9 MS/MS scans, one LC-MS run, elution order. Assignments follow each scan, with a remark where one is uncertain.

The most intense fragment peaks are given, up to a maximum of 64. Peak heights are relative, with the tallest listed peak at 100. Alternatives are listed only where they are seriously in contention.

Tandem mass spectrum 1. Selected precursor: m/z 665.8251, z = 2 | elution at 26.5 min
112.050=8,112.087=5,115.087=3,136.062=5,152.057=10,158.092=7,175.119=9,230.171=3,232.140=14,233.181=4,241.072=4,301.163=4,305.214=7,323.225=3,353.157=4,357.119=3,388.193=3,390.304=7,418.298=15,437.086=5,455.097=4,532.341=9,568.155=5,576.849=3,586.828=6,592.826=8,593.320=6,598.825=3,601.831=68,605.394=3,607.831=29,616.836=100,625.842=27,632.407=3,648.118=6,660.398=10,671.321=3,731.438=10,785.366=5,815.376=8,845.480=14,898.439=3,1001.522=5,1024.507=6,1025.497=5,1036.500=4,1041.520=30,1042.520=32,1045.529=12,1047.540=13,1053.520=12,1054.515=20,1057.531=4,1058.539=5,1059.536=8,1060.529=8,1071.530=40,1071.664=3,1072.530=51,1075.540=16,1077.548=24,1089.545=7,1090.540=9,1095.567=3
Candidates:
  [TMTpro]-LNQANSS[Phospho]GR [0.90]
  [TMTpro]-LNQANS[Phospho]SGR [0.05]
Share of listed intensity explained: 29%; Bond coverage: 7 of 8; Source protein: Centrosomal protein of 41 kDa (CEP41, Q9BYV8); Position in protein: 327-335
Interpreted peaks (first sequence): imm. R-NH3 = 112.087, y1-NH3 = 158.092, y1 = 175.119, y2 = 232.140, y3-H3PO4 = 301.163, whole tag = 305.214, y4-H3PO4 = 388.193, a1 = 390.304, b1 = 418.298, b2 = 532.341, precursor-H3PO4(2+) = 616.836, a3 = 632.407, b3 = 660.398, b4 = 731.438, y8-H3PO4 = 815.376, b5 = 845.480

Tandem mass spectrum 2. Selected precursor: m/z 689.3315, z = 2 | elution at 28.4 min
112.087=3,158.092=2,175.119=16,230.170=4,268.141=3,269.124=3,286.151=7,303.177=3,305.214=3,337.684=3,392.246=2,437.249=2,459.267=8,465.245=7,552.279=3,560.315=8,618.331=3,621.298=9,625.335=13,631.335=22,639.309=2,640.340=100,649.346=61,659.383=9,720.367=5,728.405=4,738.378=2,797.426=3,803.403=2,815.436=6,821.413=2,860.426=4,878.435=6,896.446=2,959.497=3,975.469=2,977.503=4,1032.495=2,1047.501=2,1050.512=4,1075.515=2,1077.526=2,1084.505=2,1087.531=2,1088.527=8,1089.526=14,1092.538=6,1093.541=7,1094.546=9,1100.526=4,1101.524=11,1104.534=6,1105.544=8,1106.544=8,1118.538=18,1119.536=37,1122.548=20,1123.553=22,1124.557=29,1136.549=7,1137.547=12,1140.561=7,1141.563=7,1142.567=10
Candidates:
  [TMTpro]-C[Carbamidomethyl]SS[Phospho]VTGVQR [0.95]
Share of listed intensity explained: 34%; Bond coverage: 7 of 8; Source protein: TBC1 domain family member 4 (TBC1D4, O60343); Position in protein: 316-324
Interpreted peaks: imm. R-NH3 = 112.087, y1-NH3 = 158.092, y1 = 175.119, y2-NH3 = 286.151, y2 = 303.177, whole tag = 305.214, a1 = 437.249, y4 = 459.267, b1 = 465.245, b2 = 552.279, y5 = 560.315, b3-H3PO4 = 621.298, precursor-H3PO4(2+) = 640.340, y6 = 659.383, b4-H3PO4 = 720.367, y7-H3PO4 = 728.405, y8-H3PO4 = 815.436, b5-H3PO4 = 821.413, b6-H3PO4 = 878.435, b7-H3PO4 = 977.503

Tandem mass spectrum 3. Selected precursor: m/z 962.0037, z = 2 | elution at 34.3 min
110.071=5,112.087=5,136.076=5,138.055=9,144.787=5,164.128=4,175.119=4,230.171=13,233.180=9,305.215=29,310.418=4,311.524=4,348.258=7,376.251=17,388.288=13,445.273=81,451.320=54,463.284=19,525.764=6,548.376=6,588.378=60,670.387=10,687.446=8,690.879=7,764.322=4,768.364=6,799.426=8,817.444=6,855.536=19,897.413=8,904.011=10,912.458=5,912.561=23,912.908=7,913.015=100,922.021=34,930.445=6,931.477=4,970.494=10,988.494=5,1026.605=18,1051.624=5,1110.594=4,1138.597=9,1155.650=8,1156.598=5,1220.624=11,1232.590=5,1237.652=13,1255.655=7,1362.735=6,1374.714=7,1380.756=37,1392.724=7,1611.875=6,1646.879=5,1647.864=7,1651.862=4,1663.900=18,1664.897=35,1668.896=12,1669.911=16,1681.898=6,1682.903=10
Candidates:
  [TMTpro]-AS[Phospho]PQENGPAVHK[TMTpro] [0.99]
Share of listed intensity explained: 61%; Bond coverage: 9 of 11; Source protein: Protein PRRC2B (PRRC2B, Q5JSZ5); Position in protein: 562-573
Interpreted peaks: imm. H = 110.071, whole tag = 305.215, a1 = 348.258, b1 = 376.251, b2-H3PO4 = 445.273, y1 = 451.320, y2 = 588.378, b4-H3PO4 = 670.387, y3 = 687.446, y10(2+) = 690.879, b4 = 768.364, b5-H3PO4 = 799.426, y5 = 855.536, b5 = 897.413, y6 = 912.561, precursor-H3PO4(2+) = 913.015, b7-H3PO4 = 970.494, y7 = 1026.605, b9-H3PO4 = 1138.597, y8 = 1155.650, b10-H3PO4 = 1237.652, y10-H2O = 1362.735, b11-H3PO4 = 1374.714, y10 = 1380.756

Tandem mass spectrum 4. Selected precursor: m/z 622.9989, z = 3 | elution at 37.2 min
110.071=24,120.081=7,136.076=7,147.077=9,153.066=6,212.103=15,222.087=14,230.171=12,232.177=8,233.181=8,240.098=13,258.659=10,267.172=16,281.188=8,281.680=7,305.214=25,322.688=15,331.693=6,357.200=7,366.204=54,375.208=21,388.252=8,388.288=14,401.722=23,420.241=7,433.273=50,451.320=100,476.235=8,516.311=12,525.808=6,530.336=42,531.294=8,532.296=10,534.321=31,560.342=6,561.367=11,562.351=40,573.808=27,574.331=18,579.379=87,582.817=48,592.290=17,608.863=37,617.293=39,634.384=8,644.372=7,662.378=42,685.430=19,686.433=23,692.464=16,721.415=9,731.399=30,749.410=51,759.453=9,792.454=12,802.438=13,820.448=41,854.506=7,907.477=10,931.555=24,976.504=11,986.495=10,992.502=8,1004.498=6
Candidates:
  [TMTpro]-QTQSASS[Phospho]TLQK[TMTpro] [0.65]
  [TMTpro]-QTQSASST[Phospho]LQK[TMTpro] [0.30]
Source protein: Mitogen-activated protein kinase kinase kinase kinase 4 (MAP4K4, O95819); Position in protein: 839-849
Interpreted peaks (first sequence): y2-NH3(2+) = 281.680, whole tag = 305.214, y4-H2O(2+) = 388.252, b1 = 433.273, y1 = 451.320, b2-H2O = 516.311, b2 = 534.321, y2-H2O = 561.367, y2-NH3 = 562.351, y2 = 579.379, a3 = 634.384, b3-H2O = 644.372, b3 = 662.378, y3 = 692.464, a4 = 721.415, b4-H2O = 731.399, b4 = 749.410, a5 = 792.454, b5-H2O = 802.438, b5 = 820.448, b6 = 907.477, b7-H3PO4 = 976.504

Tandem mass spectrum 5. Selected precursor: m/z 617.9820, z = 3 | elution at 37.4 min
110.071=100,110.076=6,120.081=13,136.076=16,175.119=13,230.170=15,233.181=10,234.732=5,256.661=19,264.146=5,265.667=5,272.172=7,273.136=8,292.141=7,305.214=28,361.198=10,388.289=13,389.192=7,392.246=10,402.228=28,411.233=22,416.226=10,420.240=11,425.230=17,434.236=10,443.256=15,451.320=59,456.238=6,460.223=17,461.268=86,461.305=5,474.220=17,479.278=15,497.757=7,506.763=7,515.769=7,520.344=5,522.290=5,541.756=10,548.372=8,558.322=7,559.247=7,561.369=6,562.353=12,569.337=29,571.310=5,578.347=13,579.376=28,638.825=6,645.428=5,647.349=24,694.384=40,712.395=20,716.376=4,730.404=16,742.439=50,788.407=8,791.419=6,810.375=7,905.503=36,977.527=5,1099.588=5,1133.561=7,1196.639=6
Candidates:
  [TMTpro]-SS[Phospho]PPGHYYQK[TMTpro] [0.98]
Share of listed intensity explained: 56%; Bond coverage: 9 of 9; Source protein: OCIA domain-containing protein 1 (OCIAD1, Q9NX40); Position in protein: 122-131
Interpreted peaks: imm. H = 110.071, imm. Y = 136.076, int PGH = 292.141, whole tag = 305.214, int PPGH = 389.192, b1 = 392.246, b6-H3PO4(2+) = 425.230, y1 = 451.320, b2-H3PO4 = 461.268, b6(2+) = 474.220, b7-H3PO4(2+) = 506.763, b3-H3PO4 = 558.322, b2 = 559.247, y2-H2O = 561.369, y2-NH3 = 562.353, y2 = 579.376, y8(2+) = 647.349, b5-H3PO4 = 712.395, y3 = 742.439, b5 = 810.375, y4 = 905.503, y6 = 1099.588, y7 = 1196.639

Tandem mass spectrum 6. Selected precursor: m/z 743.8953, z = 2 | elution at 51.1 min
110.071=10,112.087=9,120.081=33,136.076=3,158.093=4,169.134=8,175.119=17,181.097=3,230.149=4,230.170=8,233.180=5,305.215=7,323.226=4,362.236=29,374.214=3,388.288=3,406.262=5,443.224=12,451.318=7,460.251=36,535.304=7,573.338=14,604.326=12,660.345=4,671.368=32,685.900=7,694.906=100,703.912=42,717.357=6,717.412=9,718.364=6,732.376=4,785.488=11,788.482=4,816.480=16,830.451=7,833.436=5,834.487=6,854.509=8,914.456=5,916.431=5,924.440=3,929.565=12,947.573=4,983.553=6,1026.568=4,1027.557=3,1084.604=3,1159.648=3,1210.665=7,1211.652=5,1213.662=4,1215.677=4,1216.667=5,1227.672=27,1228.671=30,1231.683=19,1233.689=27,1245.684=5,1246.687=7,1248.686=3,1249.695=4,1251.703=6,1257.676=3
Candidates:
  [TMTpro]-TES[Phospho]LVIPSTR [0.99]
Share of listed intensity explained: 41%; Bond coverage: 6 of 9; Source protein: Phosphofurin acidic cluster sorting protein 2 (PACS2, Q86VP3); Position in protein: 414-423
Interpreted peaks: imm. R-NH3 = 112.087, y1-NH3 = 158.093, y1 = 175.119, whole tag = 305.215, b1 = 406.262, y4-NH3 = 443.224, y4 = 460.251, b2 = 535.304, y5 = 573.338, b3-H3PO4 = 604.326, precursor-H3PO4(2+) = 694.906, b4-H3PO4 = 717.412, y7 = 785.488, b5-H3PO4 = 816.480, y8-H3PO4 = 854.509, b5 = 914.456, b6-H3PO4 = 929.565, y9-H3PO4 = 983.553

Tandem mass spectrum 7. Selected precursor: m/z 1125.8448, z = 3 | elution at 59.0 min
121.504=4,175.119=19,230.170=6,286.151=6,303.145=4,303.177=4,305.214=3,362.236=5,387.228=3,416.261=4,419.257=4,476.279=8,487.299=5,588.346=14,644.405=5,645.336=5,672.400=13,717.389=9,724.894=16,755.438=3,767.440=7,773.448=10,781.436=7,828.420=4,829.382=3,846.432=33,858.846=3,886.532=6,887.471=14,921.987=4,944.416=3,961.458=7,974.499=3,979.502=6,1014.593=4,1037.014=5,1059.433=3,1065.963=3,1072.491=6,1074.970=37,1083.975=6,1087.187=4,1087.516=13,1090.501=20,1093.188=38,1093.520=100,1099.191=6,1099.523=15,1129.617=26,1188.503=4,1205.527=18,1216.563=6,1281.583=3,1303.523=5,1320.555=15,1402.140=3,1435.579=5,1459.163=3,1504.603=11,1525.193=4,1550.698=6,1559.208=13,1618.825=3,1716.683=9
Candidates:
  [TMTpro]-GGGPVTLQDYRLPDS[Phospho]DDDEDEETAIQR [0.99]
Share of listed intensity explained: 81%; Bond coverage: 23 of 26; Source protein: Isoform 3 of Abscission/NoCut checkpoint regulator (ZFYVE19, Q96K21-3); Position in protein: 272-298
Interpreted peaks: y1 = 175.119, y2-NH3 = 286.151, y2 = 303.177, whole tag = 305.214, b1 = 362.236, y3 = 416.261, b2 = 419.257, b3 = 476.279, y4 = 487.299, y5 = 588.346, a5 = 644.405, b5 = 672.400, y6 = 717.389, b11(2+) = 724.894, b6-H2O = 755.438, b6 = 773.448, b12(2+) = 781.436, y7-H2O = 828.420, y7 = 846.432, y15-H3PO4(2+) = 858.846, b7 = 886.532, b14(2+) = 887.471, b15-H3PO4(2+) = 921.987, y8 = 961.458, b16-H3PO4(2+) = 979.502, b8 = 1014.593, b17-H3PO4(2+) = 1037.014, y9-H2O = 1072.491, y18-H3PO4(2+) = 1074.970, y9 = 1090.501, precursor-H3PO4(3+) = 1093.188, precursor-H3PO4(3+) iso1 = 1093.520, b9 = 1129.617, y10-NH3 = 1188.503, y10 = 1205.527, b20-H3PO4(2+) = 1216.563, y11-NH3 = 1303.523, y11 = 1320.555, y12 = 1435.579, y13-H3PO4 = 1504.603, y15-H3PO4 = 1716.683

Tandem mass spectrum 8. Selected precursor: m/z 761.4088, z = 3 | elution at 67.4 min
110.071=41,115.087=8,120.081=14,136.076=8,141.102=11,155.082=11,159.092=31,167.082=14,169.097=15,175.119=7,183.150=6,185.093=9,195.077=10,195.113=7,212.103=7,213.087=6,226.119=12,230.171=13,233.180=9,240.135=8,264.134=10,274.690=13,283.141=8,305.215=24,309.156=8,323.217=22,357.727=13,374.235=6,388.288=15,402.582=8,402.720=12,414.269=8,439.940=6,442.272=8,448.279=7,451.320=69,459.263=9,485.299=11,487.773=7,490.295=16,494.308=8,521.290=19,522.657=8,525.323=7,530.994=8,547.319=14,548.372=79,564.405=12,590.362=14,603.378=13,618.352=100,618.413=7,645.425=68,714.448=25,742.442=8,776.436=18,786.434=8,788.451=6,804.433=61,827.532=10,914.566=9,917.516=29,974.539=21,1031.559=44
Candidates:
  [TMTpro]-GGAGAWLGGPAASLS[Phospho]PPK[TMTpro] [0.99]
Share of listed intensity explained: 68%; Bond coverage: 10 of 17; Source protein: snRNA-activating protein complex subunit 4 (SNAPC4, Q5SXM2); Position in protein: 585-602
Interpreted peaks: int PA-CO = 141.102, int GP = 155.082, imm. W = 159.092, int PA = 169.097, int PP = 195.113, int GGP = 212.103, int GPA = 226.119, int PAA = 240.135, y2(2+) = 274.690, int GGPA = 283.141, whole tag = 305.215, y3(2+) = 323.217, y4-H3PO4(2+) = 357.727, y5-H3PO4(2+) = 414.269, y1 = 451.320, b3 = 490.295, b4 = 547.319, y2 = 548.372, a5 = 590.362, b5 = 618.352, y3 = 645.425, y4-H3PO4 = 714.448, a6 = 776.436, b6 = 804.433, y5-H3PO4 = 827.532, y6-H3PO4 = 914.566, b7 = 917.516, b8 = 974.539, b9 = 1031.559

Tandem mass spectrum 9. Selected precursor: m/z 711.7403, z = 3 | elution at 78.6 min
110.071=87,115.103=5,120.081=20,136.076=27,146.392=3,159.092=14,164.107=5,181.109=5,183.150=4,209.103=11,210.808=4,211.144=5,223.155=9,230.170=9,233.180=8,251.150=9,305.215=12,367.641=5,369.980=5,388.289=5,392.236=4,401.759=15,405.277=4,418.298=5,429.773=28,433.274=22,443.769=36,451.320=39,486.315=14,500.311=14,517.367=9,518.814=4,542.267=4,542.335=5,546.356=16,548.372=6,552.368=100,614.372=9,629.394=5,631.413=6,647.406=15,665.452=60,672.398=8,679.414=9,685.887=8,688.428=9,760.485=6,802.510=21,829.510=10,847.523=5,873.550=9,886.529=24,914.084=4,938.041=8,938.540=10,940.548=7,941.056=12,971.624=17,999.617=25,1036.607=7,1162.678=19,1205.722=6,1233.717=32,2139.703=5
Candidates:
  [TMTpro]-QLTLS[Phospho]GIYAHITK[TMTpro] [0.99]
Share of listed intensity explained: 64%; Bond coverage: 10 of 12; Source protein: Forkhead box protein K1 (FOXK1, P85037); Position in protein: 325-337
Interpreted peaks: imm. H = 110.071, imm. Y = 136.076, int AH-CO = 181.109, int AH = 209.103, int HI-CO = 223.155, int HI = 251.150, whole tag = 305.215, y4(2+) = 401.759, a1 = 405.277, b1 = 433.274, y1 = 451.320, y6(2+) = 518.814, b2 = 546.356, y2 = 552.368, b3-H2O = 629.394, b3 = 647.406, y3 = 665.452, b10-H3PO4(2+) = 685.887, b4 = 760.485, y4 = 802.510, b5-H3PO4 = 829.510, y5 = 873.550, b6-H3PO4 = 886.529, b7-H3PO4 = 999.617, y6 = 1036.607, b8-H3PO4 = 1162.678, b9-H3PO4 = 1233.717

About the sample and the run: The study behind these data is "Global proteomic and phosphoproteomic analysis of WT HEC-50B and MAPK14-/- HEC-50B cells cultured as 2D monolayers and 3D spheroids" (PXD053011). Sample organism: Homo sapiens. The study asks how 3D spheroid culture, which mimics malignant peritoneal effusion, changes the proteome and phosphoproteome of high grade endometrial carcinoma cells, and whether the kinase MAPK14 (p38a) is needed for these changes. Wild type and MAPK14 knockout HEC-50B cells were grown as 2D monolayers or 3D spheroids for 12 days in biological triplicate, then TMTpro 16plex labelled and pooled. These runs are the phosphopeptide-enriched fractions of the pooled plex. Experimental condition: strain: HEC-50B; material: cells; time: 12 days culture; extract: phosphopeptides (Fe-NTA enrichment); mixed conditions: wild type and MAPK14 knockout, 2D monolayer and 3D spheroid; fraction: 1. The peptides come from proteins digested with trypsin. Acquisition: HCD on Orbitrap Exploris 480.